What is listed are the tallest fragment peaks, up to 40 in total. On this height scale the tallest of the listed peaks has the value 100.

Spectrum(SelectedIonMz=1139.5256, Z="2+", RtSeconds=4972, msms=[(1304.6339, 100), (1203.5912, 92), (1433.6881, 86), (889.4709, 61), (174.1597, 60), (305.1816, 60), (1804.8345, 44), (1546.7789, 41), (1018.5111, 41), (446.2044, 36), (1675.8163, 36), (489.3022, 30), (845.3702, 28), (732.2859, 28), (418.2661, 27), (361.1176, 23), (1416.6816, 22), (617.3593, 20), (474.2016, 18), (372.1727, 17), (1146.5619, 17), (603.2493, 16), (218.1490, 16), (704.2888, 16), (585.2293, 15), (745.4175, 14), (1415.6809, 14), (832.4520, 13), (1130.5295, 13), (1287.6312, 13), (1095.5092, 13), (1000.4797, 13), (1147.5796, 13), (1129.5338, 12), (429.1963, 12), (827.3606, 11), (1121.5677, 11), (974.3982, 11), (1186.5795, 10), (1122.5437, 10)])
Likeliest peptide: GMDGIEELETGQEGSQQALSAK
Confidence in the match: almost certain
Other contenders: n/a
Modified residues: none
Monoisotopic mass: 2277.0431 Da
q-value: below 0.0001
From protein: Condensin complex subunit 1 (Ncapd2, A0A9J7GFE8)
Position in protein: 1286-1307
Protein's organism: Cricetulus griseus
Precursor neutral mass: 2277.037 Da
Peak identities:
218.1490,y2+
305.1816,y3+
418.2661,y4+
489.3022,y5+
617.3593,y6+
745.4175,y7+
832.4520,y8+
889.4709,y9+
1018.5111,y10+
1146.5619,y11+
1203.5912,y12+
1304.6339,y13+
1433.6881,y14+
1546.7789,y15+
1675.8163,y16+
1804.8345,y17+
361.1176,b4+
474.2016,b5+
603.2493,b6+
732.2859,b7+
845.3702,b8+
974.3982,b9+
1129.5338,y11-NH3+
1186.5795,y12-NH3+
1287.6312,y13-NH3+
1415.6809,y14-H2O+
585.2293,b6-H2O+
827.3606,b8-H2O+
446.2044,a5+
704.2888,a7+
1130.5295,parent-H2O++
372.1727,int. IEE
429.1963,int. GIEE
1416.6816,y14-H2O+ iso1

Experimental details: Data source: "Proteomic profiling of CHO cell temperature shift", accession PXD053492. Species of origin: Cricetulus griseus. Sample details: strain: CHO-K1 (monoclonal antibody producing); material: cells; medium: SFM-II; treatment: 37 °C (no shift). The protease used was trypsin. Instrument: Orbitrap Eclipse; fragmentation: HCD.